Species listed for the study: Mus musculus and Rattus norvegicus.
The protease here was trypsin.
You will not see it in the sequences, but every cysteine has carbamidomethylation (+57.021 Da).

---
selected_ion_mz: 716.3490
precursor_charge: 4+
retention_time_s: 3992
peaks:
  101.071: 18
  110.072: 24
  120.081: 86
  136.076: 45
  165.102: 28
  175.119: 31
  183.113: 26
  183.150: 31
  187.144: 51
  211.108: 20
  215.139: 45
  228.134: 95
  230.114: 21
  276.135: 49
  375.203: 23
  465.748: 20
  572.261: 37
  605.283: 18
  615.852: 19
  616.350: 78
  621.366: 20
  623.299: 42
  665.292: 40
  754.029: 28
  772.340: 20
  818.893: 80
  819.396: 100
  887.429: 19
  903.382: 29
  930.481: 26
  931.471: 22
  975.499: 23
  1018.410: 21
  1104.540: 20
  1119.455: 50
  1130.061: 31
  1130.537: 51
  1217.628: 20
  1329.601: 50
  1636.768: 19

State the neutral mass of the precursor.
That works out to 2861.367 Da: (m/z − 1.00728) × 4.

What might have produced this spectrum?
{"INFQTPGMLSHPPIPITDMAEHMER": 0.99}

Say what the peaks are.
y1 (175.119), y4 (572.261), y6 (772.340), y7 (903.382), y8 (1018.410), y9 (1119.455), y11 (1329.601), y11^2 (665.292), y14 (1636.768), y14^2 (818.893), y15^2 (887.429), b2 (228.134), b3 (375.203), b2-17 (211.108), b11-17^2 (605.283), int. IT-28 (187.144), int. IT (215.139), int. QT (230.114), int. FQ (276.135), int. PGMLSH (623.299), imm. Q (101.071), imm. H (110.072), imm. F (120.081), y14^2 M+1 (819.396)

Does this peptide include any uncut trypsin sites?
No, none.

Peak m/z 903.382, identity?
m/z 903.382, ion y7, the last 7 residues (MAEHMER), charge 1+.